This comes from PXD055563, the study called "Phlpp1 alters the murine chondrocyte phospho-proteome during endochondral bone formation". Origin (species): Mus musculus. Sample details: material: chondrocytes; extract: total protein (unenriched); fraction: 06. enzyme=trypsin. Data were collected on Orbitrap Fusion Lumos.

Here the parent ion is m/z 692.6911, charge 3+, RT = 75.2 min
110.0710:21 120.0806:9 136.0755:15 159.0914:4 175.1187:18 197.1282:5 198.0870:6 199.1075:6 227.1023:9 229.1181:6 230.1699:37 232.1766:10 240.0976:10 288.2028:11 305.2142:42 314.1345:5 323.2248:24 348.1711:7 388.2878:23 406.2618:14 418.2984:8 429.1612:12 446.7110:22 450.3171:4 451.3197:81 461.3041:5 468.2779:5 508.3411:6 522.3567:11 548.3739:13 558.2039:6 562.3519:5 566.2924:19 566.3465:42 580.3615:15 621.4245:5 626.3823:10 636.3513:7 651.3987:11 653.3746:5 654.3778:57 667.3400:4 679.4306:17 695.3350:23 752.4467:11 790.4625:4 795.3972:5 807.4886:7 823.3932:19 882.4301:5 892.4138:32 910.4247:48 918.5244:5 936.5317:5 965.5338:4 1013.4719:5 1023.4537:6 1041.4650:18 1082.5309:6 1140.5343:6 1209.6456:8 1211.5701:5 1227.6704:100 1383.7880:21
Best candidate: (tmtpro)-TC(cam)EQSMVEQLDK(tmtpro) (99%)
Modifications: a TMTpro tag on the N-terminus, carbamidomethylation on C2 and a TMTpro tag on K12
Molecular formula: C74[13C]14H148N18[15N]4O30S2
Calculated mass: 2075.0524 Da
Precursor error: -0.5 ppm
Bonds covered: 11 of 11
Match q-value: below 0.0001
From protein: BRCA2 and CDKN1A-interacting protein (Bccip, Q9CWI3)
Position in protein: 158-169
Measured neutral mass: 2075.051 Da
Fragment assignments:
110.0710 21 unknown
120.0806 9 unknown
136.0755 15 unknown
159.0914 4 unknown
175.1187 18 unknown
197.1282 5 unknown
198.0870 6 unknown
199.1075 6 unknown
227.1023 9 unknown
229.1181 6 unknown
230.1699 37 unknown
232.1766 10 unknown
240.0976 10 unknown
288.2028 11 unknown
305.2142 42 intact tag
314.1345 5 unknown
323.2248 24 unknown
348.1711 7 unknown
388.2878 23 unknown
406.2618 14 b1
418.2984 8 unknown
429.1612 12 unknown
446.7110 22 unknown
450.3171 4 unknown
451.3197 81 y1
461.3041 5 unknown
468.2779 5 unknown
508.3411 6 unknown
522.3567 11 unknown
548.3739 13 unknown
558.2039 6 unknown
562.3519 5 unknown
566.2924 19 b2
566.3465 42 y2
580.3615 15 unknown
621.4245 5 unknown
626.3823 10 unknown
636.3513 7 unknown
651.3987 11 unknown
653.3746 5 unknown
654.3778 57 unknown
667.3400 4 a3
679.4306 17 y3
695.3350 23 b3
752.4467 11 unknown
790.4625 4 y4-NH3
795.3972 5 a4
807.4886 7 y4
823.3932 19 b4
882.4301 5 a5
892.4138 32 b5-H2O
910.4247 48 b5
918.5244 5 y5-H2O
936.5317 5 y5
965.5338 4 unknown
1013.4719 5 a6
1023.4537 6 b6-H2O
1041.4650 18 b6
1082.5309 6 unknown
1140.5343 6 b7
1209.6456 8 unknown
1211.5701 5 unknown
1227.6704 100 unknown
1383.7880 21 unknown